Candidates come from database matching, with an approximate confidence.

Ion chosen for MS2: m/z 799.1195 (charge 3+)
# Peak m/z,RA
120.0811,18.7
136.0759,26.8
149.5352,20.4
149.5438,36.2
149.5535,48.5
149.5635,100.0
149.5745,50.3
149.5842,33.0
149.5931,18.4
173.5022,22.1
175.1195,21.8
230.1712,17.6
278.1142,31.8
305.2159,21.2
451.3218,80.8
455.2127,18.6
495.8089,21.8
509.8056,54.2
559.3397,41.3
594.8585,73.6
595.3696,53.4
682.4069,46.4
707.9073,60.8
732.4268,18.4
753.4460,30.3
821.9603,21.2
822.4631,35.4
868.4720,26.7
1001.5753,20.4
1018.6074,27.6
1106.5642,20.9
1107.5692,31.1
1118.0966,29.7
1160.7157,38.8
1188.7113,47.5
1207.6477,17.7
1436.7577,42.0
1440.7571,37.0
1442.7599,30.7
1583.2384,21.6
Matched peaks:
m/z 451.3218: y1
m/z 595.3696: y3
m/z 682.4069: y4
m/z 753.4460: y5
m/z 868.4720: y6
m/z 1207.6477: y9
m/z 1018.6074: b6
m/z 509.8056: b6^2
m/z 559.3397: b7^2
m/z 1188.7113: b8
m/z 594.8585: b8^2
m/z 707.9073: b10^2
m/z 821.9603: b12^2
m/z 1001.5753: b6-NH3
m/z 1160.7157: a8
m/z 455.2127: int. PELD
m/z 120.0811: Imm-F
m/z 305.2159: whole tag
m/z 822.4631: b12^2 iso1
Peptide call: (tmtpro)-RPLFAEVAPELDASGSK(tmtpro), probability 99%
Modified residues: a TMTpro tag on the N-terminus and a TMTpro tag on K17 | Share of listed intensity explained: 52% | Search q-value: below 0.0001 | Source protein: Melanoma-associated antigen E1 (Magee1, Q6PCZ4) | Stretches of unproven order: R1-E6, P9-E10, G15-S16

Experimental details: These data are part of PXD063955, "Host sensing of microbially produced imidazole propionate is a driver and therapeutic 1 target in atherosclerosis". This one is from Mus musculus. The peptides come from proteins digested with trypsin. Measured on Orbitrap Fusion (HCD).